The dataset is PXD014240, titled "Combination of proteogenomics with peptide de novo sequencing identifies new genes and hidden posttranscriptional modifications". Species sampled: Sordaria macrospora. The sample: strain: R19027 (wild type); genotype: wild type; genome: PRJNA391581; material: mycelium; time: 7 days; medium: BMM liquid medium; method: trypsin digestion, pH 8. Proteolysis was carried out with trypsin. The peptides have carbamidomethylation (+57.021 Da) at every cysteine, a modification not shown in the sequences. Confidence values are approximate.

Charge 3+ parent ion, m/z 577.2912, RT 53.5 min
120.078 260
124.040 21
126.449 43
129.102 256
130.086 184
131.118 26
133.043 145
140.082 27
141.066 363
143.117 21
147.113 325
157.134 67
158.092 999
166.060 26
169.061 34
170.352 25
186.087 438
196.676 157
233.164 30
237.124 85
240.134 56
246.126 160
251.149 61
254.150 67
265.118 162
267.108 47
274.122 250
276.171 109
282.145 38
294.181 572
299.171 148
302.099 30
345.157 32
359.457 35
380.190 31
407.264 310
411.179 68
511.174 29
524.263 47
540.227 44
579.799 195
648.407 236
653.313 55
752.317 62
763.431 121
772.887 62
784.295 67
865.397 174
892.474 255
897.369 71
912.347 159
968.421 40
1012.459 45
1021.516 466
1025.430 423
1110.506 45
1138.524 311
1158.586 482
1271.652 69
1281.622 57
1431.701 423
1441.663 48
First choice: NAICIHEEDAGILFK - confident, 99%
PTMs: only the fixed ones
Chemical formula: C76H120N20O24S
Matched intensity: 71%
Bonds covered: 11 of 14
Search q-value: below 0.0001
Source protein: Amine oxidase (SMACR_00731, A0A8S9A3S4)
Position in protein: 346-360
Organism: Sordaria macrospora
Precursor neutral mass: 1728.852 Da
Order not shown by the fragments: N1-A2, A10-I12
Assignments: imm. F at 120.078; y1-H2O at 129.102; y1-NH3 at 130.086; imm. C(cam) at 133.043; y1 at 147.113; a2 at 158.092; b2-NH3 at 169.061; b2 at 186.087; IC-CO internal at 246.126; IH internal at 251.149; HE internal at 267.108; IC internal at 274.122; y2-H2O at 276.171; b3-NH3 at 282.145; y2 at 294.181; b3 at 299.171; AIC internal at 345.157; IHE internal at 380.190; y3 at 407.264; b7-NH3++ at 411.179; HEED internal at 511.174; ICIH internal at 524.263; y10++ at 579.799; y6 at 648.407; y7 at 763.431; y13++ at 772.887; y8 at 892.474; y9 at 1021.516; y10 at 1158.586; y11 at 1271.652; y12 at 1431.701